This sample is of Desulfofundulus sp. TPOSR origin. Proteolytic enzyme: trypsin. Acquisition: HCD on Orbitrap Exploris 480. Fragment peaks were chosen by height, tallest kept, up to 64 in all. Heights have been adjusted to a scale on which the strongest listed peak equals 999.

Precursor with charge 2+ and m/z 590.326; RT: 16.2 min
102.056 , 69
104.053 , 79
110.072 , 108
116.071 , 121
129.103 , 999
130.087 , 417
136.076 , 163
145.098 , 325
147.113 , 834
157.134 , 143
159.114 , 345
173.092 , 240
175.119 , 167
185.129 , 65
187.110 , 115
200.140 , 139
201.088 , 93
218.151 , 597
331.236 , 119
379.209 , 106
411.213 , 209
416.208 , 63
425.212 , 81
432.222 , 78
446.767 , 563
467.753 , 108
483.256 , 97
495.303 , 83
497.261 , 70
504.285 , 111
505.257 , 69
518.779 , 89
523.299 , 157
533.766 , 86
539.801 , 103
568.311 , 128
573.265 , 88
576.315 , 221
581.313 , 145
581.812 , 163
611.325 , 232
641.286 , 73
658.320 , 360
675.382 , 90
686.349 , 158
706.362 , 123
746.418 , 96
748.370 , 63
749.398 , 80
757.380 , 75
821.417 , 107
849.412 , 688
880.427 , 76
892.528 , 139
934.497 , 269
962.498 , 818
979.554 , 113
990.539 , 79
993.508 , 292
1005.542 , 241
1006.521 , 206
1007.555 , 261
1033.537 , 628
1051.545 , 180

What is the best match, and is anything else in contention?
TADERLYLAK
Chance of being right: 99%
Next best: nothing close

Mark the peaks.
129.10 y1-H2O; 147.11 y1; 962.50 b8; 849.41 b7; 1033.54 b9; 218.15 y2; 446.77 y7++; 130.09 y1-NH3; 145.10 a2; 934.50 a8; 1007.56 y8; 1005.54 a9; 173.09 b2; 136.08 Imm-Y; 581.81 p-NH3++; 686.35 b6; 581.31 p-H2O++; 157.13 internal-LA-CO; 200.14 y2-H2O; 892.53 y7; 331.24 y3; 504.29 y8++; 821.42 a7; 539.80 y9++; 573.27 b5; 425.21 b7++; 990.54 y8-NH3; 102.06 Imm-E; 185.13 internal-LA; 416.21 b7-H2O++

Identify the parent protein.
Diguanylate cyclase (GGDEF) domain-containing protein (SAMN02745219_01212, A0A1M6EIT5, Desulfofundulus thermosubterraneus), residues 366 to 375.

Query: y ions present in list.
y1, y2, y3, y7, y8 and y9.

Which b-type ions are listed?
b2, b5, b6, b7, b8 and b9.